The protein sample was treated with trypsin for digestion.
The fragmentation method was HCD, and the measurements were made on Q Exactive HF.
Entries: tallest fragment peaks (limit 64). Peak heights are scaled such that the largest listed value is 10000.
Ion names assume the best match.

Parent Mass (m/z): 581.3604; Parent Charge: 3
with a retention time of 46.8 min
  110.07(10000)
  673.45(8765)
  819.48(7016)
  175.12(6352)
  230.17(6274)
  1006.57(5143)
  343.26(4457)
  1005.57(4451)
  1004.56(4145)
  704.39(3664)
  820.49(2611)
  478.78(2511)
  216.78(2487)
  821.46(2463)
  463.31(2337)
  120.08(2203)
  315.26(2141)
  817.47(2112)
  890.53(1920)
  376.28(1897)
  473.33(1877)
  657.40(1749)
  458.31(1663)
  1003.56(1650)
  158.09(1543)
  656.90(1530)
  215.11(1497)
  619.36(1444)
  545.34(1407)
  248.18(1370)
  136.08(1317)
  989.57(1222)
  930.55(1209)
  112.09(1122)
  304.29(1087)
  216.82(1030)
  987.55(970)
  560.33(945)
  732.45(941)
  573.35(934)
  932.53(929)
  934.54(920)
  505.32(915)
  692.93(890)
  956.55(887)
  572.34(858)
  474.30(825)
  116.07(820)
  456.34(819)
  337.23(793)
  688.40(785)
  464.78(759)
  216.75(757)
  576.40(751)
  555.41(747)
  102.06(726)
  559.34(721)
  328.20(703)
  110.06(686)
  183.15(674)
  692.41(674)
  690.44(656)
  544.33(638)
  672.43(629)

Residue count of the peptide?
11 residues long.

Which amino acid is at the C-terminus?
Lysine, i.e. K.

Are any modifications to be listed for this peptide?
Yes, the peptide carries a TMT 6/10/11-plex tag on the N-terminus and a TMT 6/10/11-plex tag on K11.

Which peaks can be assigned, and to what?
y1 +K[TMT6plex] 376.28; y2 +S 463.31; y3 +L 576.40; y4 +P 673.45; y4²⁺ 337.23; b1 +[TMT6plex]-I 343.26; b2 +I 456.34; b4 +FS 690.44; b6 +EH 956.55; b6²⁺ 478.78; b4-H2O 672.43; a1 315.26; immonium E 102.06; immonium H 110.07; immonium F 120.08; whole tag 230.17

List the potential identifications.
[TMT6plex]-IIFSEHLPLSK[TMT6plex]
Probability correct: 99%
Probable co-eluting peptide: [TMT6plex]-LMTEILGR/2 at m/z 581.35, with y1 175.12; y4 458.31; b2 474.30; b4 704.39; b5 817.47; b6 930.55